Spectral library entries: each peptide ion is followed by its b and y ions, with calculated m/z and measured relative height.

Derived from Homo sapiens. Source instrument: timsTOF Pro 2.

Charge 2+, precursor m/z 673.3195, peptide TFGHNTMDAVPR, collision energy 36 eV
371.240  71 <y3>,
557.247  70 <b5>,
557.304  75 <y5>,
688.345  100 <y6>,
789.392  90 <y7>,
903.435  88 <y8>,
1074.467  55 <b10>,
1097.516  75 <y10>

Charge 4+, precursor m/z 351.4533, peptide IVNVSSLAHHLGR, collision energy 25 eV
345.224  48 <y3>,
402.235  100 <y7++>,
445.751  62 <y8++>,
482.283  67 <y4>,
619.342  49 <y5>,
690.379  44 <y6>

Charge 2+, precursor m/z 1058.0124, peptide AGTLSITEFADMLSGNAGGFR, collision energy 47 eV
230.114  2 <b3>,
322.187  6 <y2>,
343.198  11 <b4>,
379.209  12 <y3>,
430.230  11 <b5>,
436.230  8 <y4>,
507.267  9 <y5>,
543.314  25 <b6>,
621.310  19 <y6>,
644.361  30 <b7>,
678.332  45 <y7>,
765.364  100 <y8>,
773.404  14 <b8>,
878.448  37 <y9>,
920.472  8 <b9>,
991.509  25 <b10>,
1009.488  16 <y10>,
1106.536  21 <b11>,
1124.515  44 <y11>,
1195.552  30 <y12>,
1237.577  8 <b12>,
1342.621  37 <y13>,
1350.661  4 <b13>,
1437.693  7 <b14>,
1471.663  18 <y14>,
1494.714  4 <b15>,
1572.711  11 <y15>,
1608.757  2 <b16>,
1679.795  1 <b17>,
1685.795  4 <y16>

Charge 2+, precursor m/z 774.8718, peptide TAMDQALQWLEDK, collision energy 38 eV
262.140  81 <y2>,
391.182  52 <y3>,
419.159  94 <b4>,
504.266  100 <y4>,
618.255  45 <b6>,
690.346  55 <y5>,
731.339  72 <b7>,
818.404  90 <y6>,
859.398  29 <b8>,
931.488  5 <y7>,
1002.525  53 <y8>,
1045.477  36 <b9>,
1130.584  17 <y9>,
1245.611  35 <y10>,
1376.651  14 <y11>

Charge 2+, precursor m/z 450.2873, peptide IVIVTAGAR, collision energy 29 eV
213.160  19 <b2>,
246.156  12 <y2>,
374.215  21 <y4>,
475.262  27 <y5>,
574.331  22 <y6>,
687.415  100 <y7>,
786.483  17 <y8>

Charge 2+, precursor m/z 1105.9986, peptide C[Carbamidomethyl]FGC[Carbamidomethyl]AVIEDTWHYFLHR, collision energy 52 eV
365.128  58 <b3>,
425.262  100 <y3>,
572.330  60 <y4>,
596.196  8 <b5>,
695.264  38 <b6>,
735.394  27 <y5>,
808.348  76 <b7>,
872.453  60 <y6>,
1159.580  90 <y8>,
1274.607  62 <y9>,
1516.733  36 <y11>

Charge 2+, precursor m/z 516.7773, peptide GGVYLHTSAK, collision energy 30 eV
218.150  4 <y2>,
305.182  33 <y3>,
377.182  48 <b4>,
406.230  100 <y4>,
490.266  24 <b5>,
543.289  53 <y5>,
627.325  24 <b6>,
656.373  75 <y6>,
728.373  18 <b7>,
815.405  30 <b8>,
819.436  61 <y7>,
886.442  11 <b9>,
918.504  20 <y8>

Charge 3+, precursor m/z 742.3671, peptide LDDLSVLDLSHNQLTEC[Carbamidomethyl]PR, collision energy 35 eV
344.145  71 <b3>,
544.261  50 <b5>,
621.288  76 <y10++>,
643.330  42 <b6>,
662.293  56 <y5>,
677.830  71 <y11++>,
735.344  80 <y12++>,
756.414  61 <b7>,
775.377  39 <y6>,
791.886  100 <y13++>,
841.420  71 <y14++>,
884.936  77 <y15++>,
977.465  33 <b17++>,
1025.991  83 <b18++>,
1056.505  51 <y18++>,
1241.569  45 <y10>

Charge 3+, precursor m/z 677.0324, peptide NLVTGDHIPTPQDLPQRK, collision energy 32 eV
228.134  65 <b2>,
327.203  76 <b3>,
491.277  95 <y8++>,
528.325  100 <y4>,
541.801  100 <y9++>,
590.328  56 <y10++>,
641.409  56 <y5>,
715.399  83 <y12++>,
737.358  17 <b7>,
756.436  35 <y6>,
801.423  53 <y14++>,
850.442  37 <b8>,
851.947  96 <y15++>,
884.495  35 <y7>,
901.481  66 <y16++>,
947.495  19 <b9>,
958.023  97 <y17++>,
981.548  50 <y8>,
1048.542  30 <b10>,
1179.648  42 <y10>

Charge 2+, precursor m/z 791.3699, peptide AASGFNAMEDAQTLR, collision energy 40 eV
230.114  5 <b3>,
287.135  13 <b4>,
288.203  5 <y2>,
389.251  9 <y3>,
434.203  25 <b5>,
517.309  8 <y4>,
548.246  16 <b6>,
588.346  28 <y5>,
619.283  27 <b7>,
703.373  56 <y6>,
750.324  5 <b8>,
832.416  100 <y7>,
879.367  5 <b9>,
963.456  76 <y8>,
994.393  5 <b10>,
1034.494  36 <y9>,
1065.431  2 <b11>,
1148.536  47 <y10>,
1193.489  3 <b12>,
1294.537  3 <b13>,
1295.605  6 <y11>,
1352.626  7 <y12>,
1407.621  1 <b14>,
1439.658  4 <y13>

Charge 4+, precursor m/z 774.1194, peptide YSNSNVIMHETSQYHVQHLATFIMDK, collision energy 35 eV
251.103  69 <b2>,
393.180  97 <y3>,
469.754  70 <y8++>,
506.264  17 <y4>,
523.740  7 <b9++>,
588.261  47 <b10++>,
602.313  81 <y10++>,
653.333  80 <y5>,
665.289  57 <b6>,
682.301  79 <b12++>,
720.377  38 <y12++>,
746.330  82 <b13++>,
754.380  37 <y6>,
778.373  41 <b7>,
825.417  100 <y7>,
827.862  72 <b14++>,
896.391  83 <b15++>,
909.413  32 <b8>,
909.454  45 <y15++>,
938.502  33 <y8>,
959.978  82 <y16++>,
1024.499  57 <y17++>,
1075.560  42 <y9>,
1093.028  59 <y18++>,
1158.549  80 <y19++>,
1170.545  33 <b20++>,
1203.619  48 <y10>,
1215.091  86 <y20++>,
1302.688  54 <y11>

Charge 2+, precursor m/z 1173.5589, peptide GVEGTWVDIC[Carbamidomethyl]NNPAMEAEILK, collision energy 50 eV
260.197  86 <y2>,
373.281  59 <y3>,
444.209  6 <b5>,
502.324  65 <y4>,
573.361  45 <y5>,
630.288  60 <b6>,
702.403  88 <y6>,
729.357  100 <b7>,
833.444  39 <y7>,
844.384  60 <b8>,
904.481  58 <y8>,
957.468  33 <b9>,
1001.534  28 <y9>,
1115.577  37 <y10>,
1117.498  20 <b10>,
1389.650  33 <y12>,
1502.734  19 <y13>,
1617.761  40 <y14>